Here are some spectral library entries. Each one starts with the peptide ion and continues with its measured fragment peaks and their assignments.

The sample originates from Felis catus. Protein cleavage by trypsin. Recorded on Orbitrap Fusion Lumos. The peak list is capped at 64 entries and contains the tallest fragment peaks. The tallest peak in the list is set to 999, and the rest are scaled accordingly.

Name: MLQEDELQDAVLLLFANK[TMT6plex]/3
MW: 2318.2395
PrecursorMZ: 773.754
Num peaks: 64
101.071 107 imm. Q
104.052 73 imm. M
120.080 224 imm. F
136.075 189
175.118 65
187.070 72 int DA
199.180 89 int LL-CO
201.122 75
217.137 95 a2
227.175 93 int LL
230.169 380 whole tag
233.164 87
242.149 71 int LQ
244.092 174 int QD
258.107 77 int QE
354.716 60 y4++
357.177 83 int LQD
358.163 60 int DEL
373.190 130 b3
376.275 433 y1
434.232 100
444.265 96
467.139 61
471.624 54
485.150 62
490.317 635 y2
494.228 84
502.234 62 b4
540.054 57
551.739 240
561.354 852 y3
587.258 197
601.244 64
630.343 99
636.790 54
671.321 72
708.423 999 y4
716.461 56
723.376 183
746.301 171 b6
784.404 71
796.417 119
811.880 56
821.506 349 y5
859.385 131 b7
885.465 263
895.425 190
899.001 51
934.590 145 y6
947.467 91
966.461 211
984.530 170
1027.604 94
1072.324 63
1102.466 174 b9
1155.497 72 b10-H2O
1156.486 81 b10-NH3
1166.571 92
1173.508 182 b10
1174.502 201 b10 iso1
1227.714 55
1272.574 193 b11
1734.910 62
1899.417 74
Match probability: 99%

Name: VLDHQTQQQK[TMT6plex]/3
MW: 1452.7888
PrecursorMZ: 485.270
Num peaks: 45
101.071 75 imm. Q
102.559 57
108.975 63
110.071 148 imm. H
110.094 60
118.754 64
119.734 68
123.916 80
125.306 73
135.583 82
139.665 87
144.854 79
160.520 98
175.118 140
185.164 320 a2
197.856 95
202.856 85
212.102 119
219.627 101
225.098 160 int DH-CO
230.170 321 whole tag
253.092 273 int DH
305.651 115
307.694 190
318.976 108
338.181 286
356.193 145
376.275 999 y1
464.186 119
487.306 281 y2-NH3
504.333 639 y2
534.238 112
577.266 118
593.303 218 b5
615.364 313 y3-NH3
632.391 227 y3
660.838 143
662.091 128
694.356 109 b6
711.373 135
743.424 159 y4-NH3
822.410 147 b7
844.466 130 y5-NH3
972.524 118 y6-NH3
1335.583 133
Match probability: 99%

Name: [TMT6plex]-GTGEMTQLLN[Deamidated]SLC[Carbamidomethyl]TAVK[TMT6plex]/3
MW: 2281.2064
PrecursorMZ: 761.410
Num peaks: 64
101.070 104 imm. Q
104.052 86 imm. M
110.071 250
120.080 185
133.043 67 imm. C(cam)
136.075 59
203.065 55 int N[Deamidated]S
212.102 75 int TQ-H2O
215.084 51
227.102 51
230.113 134 int TQ
230.169 317 whole tag
248.180 114
298.139 109
376.275 766 y1
388.240 51 b2
394.189 60
394.693 479
403.205 64
403.698 155
445.258 59 b3
458.723 165
462.241 65
462.742 101
467.727 107
475.342 569 y2
487.306 148
505.316 65
524.269 105
546.380 342 y3
573.300 60
574.302 508 b4
576.355 76
581.805 69
582.808 80
603.245 75
614.975 93
615.307 143
617.824 72
626.829 70
647.427 425 y4
698.441 64
705.342 583 b5
746.402 58
778.395 63 a6
788.381 119 b6-H2O
802.446 107
806.389 259 b6
807.457 450 y5
890.424 52
906.455 154 a7
916.433 105 b7-H2O
920.541 227 y6
921.959 81
933.445 77
934.447 999 b7
1007.573 127 y7
1019.531 61 a8
1046.530 51
1047.530 575 b8
1104.586 73 y8-H2O
1122.599 351 y8
1160.615 204 b9
1235.683 138 y9
Match probability: 99%